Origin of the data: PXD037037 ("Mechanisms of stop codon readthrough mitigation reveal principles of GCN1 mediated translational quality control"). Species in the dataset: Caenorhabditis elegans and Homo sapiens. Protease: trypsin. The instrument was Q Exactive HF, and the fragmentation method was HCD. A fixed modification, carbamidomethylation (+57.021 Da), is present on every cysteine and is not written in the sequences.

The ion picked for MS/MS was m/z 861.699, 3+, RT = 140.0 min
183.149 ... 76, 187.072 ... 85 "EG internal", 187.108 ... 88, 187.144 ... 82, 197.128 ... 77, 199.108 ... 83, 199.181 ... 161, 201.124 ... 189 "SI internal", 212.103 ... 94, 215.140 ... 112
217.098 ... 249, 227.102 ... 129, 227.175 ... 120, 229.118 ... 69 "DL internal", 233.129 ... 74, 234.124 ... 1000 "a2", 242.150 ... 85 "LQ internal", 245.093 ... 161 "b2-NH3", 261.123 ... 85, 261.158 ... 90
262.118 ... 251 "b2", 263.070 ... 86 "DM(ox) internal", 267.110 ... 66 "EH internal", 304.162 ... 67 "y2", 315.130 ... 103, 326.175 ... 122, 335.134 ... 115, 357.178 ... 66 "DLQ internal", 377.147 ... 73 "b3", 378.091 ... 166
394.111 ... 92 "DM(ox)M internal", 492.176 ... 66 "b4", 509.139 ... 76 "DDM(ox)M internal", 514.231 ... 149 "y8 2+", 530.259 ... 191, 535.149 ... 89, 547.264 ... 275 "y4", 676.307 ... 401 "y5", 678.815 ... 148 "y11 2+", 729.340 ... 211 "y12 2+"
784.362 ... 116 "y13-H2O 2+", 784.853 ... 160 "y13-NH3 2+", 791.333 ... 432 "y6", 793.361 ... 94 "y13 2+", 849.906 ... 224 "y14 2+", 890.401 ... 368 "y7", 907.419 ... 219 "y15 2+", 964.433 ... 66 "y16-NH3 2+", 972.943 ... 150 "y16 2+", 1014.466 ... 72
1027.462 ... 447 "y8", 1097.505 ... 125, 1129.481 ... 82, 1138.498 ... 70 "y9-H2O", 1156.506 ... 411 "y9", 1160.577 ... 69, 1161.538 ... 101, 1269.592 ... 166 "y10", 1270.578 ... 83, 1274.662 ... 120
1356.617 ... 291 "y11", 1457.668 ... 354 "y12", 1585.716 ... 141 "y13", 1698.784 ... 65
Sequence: NFDDM(ox)MDLQTSIEHVDEGWER, 95%
Modifications: oxidation on M5
Elemental formula: C108H159N29O41S2
Calculated mass: 2582.0690 Da
Matched intensity: 71%
Protein: Odorant response abnormal protein 4 (odr-4, Q8I7F8)
Observed mass: 2582.075 Da
Residues whose order the peaks leave open: N1-F2, G18-W19, E20-R21